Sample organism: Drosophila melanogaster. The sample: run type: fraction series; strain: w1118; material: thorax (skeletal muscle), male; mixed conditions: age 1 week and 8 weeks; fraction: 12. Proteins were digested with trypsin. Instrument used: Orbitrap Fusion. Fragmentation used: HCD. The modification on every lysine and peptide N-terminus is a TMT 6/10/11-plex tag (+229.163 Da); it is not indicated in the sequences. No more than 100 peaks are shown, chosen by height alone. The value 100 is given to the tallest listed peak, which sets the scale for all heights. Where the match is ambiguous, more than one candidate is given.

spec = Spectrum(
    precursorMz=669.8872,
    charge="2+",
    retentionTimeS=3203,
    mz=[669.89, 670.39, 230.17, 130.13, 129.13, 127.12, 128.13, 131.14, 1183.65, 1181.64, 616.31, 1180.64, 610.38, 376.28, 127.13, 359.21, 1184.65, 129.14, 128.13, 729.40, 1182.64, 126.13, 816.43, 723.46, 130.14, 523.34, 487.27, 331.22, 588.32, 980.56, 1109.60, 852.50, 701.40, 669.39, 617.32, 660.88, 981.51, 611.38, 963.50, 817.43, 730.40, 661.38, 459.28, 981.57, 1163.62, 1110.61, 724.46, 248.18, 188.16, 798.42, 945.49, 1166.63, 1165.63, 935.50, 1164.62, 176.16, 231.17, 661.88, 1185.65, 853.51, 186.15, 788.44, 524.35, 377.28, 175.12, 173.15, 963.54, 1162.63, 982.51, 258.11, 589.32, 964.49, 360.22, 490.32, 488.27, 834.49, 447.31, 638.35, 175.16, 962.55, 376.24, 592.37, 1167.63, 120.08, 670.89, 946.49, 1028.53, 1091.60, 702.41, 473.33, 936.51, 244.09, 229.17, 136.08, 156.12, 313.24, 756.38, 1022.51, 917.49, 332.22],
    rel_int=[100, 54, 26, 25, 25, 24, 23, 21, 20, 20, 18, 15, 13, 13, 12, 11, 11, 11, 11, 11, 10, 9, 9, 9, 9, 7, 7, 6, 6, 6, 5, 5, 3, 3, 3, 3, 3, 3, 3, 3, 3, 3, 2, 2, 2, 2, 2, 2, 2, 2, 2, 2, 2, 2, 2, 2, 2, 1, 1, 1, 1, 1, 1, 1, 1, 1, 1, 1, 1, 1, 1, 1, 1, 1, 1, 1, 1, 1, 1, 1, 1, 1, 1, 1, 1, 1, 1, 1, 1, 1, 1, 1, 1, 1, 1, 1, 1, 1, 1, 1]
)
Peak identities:
m/z 376.28: y1
m/z 523.34: y2
m/z 610.38: y3
m/z 723.46: y4
m/z 852.50: y5
m/z 980.56: y6
m/z 359.21: b1
m/z 487.27: b2
m/z 616.31: b3
m/z 729.40: b4
m/z 816.43: b5
m/z 963.50: b6
m/z 592.37: y3-18
m/z 834.49: y5-18
m/z 962.55: y6-18
m/z 963.54: y6-17
m/z 798.42: b5-18
m/z 945.49: b6-18
m/z 331.22: a1
m/z 459.28: a2
m/z 588.32: a3
m/z 701.40: a4
m/z 788.44: a5
m/z 935.50: a6
m/z 660.88: p-18^2
m/z 669.89: p^2
m/z 258.11: internal QE
m/z 120.08: Imm-F
m/z 230.17: cleaved tag
m/z 126.13: reporter ion
m/z 127.12: reporter ion
m/z 127.13: reporter ion
m/z 128.13: reporter ion
m/z 128.13: reporter ion
m/z 129.13: reporter ion
m/z 129.14: reporter ion
m/z 130.13: reporter ion
m/z 130.14: reporter ion
m/z 131.14: reporter ion
m/z 231.17: cleaved tag iso1
m/z 332.22: a1 iso1
m/z 360.22: b1 iso1
m/z 377.28: y1 iso1
m/z 488.27: b2 iso1
m/z 524.35: y2 iso1
m/z 589.32: a3 iso1
m/z 611.38: y3 iso1
m/z 617.32: b3 iso1
m/z 661.38: p-18^2 iso1
m/z 661.88: p-18^2 iso2
m/z 670.39: p^2 iso1
m/z 670.89: p^2 iso2
m/z 702.41: a4 iso1
m/z 724.46: y4 iso1
m/z 730.40: b4 iso1
m/z 817.43: b5 iso1
m/z 853.51: y5 iso1
m/z 936.51: a6 iso1
m/z 946.49: b6-18 iso1
m/z 964.49: b6 iso1
m/z 981.57: y6 iso1
Proposed peptide: EQELSFK
Match confidence: 99%
Modified residues: only the fixed ones | Formula: C55[13C]8H101N11[15N]2O18 | Intensity explained: 81% | Cleavages seen: 6 of 6 | Protein: Coiled-coil-helix-coiled-coil-helix domain-containing protein 7 (Dmel\CG4186, Q9VPC2) | Precursor neutral mass: 1337.760 Da